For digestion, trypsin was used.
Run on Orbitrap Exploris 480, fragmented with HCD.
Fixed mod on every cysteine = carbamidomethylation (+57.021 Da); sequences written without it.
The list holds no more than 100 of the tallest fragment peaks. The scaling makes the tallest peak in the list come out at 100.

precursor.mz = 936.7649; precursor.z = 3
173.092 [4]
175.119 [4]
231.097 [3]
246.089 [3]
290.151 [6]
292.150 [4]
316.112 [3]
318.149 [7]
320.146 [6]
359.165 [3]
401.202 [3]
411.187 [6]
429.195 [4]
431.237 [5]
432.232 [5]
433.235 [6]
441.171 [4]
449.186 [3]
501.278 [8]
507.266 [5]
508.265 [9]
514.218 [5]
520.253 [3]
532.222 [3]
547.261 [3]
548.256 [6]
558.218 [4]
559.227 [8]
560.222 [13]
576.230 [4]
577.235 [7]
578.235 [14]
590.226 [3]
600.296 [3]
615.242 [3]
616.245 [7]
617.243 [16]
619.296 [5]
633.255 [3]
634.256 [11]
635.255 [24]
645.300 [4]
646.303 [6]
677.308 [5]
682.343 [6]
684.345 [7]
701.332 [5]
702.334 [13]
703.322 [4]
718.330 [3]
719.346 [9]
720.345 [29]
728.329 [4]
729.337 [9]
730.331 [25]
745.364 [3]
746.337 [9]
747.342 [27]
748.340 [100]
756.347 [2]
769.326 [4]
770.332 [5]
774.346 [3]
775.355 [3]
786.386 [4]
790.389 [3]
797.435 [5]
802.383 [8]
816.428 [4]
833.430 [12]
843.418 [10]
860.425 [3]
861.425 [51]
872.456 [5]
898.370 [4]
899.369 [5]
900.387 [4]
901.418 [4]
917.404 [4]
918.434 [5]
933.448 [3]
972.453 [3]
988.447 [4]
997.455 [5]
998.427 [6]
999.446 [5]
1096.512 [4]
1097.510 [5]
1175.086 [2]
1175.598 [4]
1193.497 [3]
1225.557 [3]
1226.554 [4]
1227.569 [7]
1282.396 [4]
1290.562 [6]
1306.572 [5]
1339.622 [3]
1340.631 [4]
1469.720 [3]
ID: NMITGAAQM[Oxidation]DGAILVCSAADGPM[Oxidation]PQTR [85%]
Precursor error: +0.6 ppm | Cleavages seen: 11 of 26 | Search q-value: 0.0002
Peaks accounted for: 175.119 is y1, 501.278 is y4, 745.364 is y6, 802.383 is y7, 917.404 is y8, 988.447 is y9, 1306.572 is y12, 703.322 is y13(2+), 1225.557 is y24(2+), 246.089 is b2, 1290.562 is b13, 728.329 is y6-NH3, 900.387 is y8-NH3, 843.418 is y16-NH3(2+)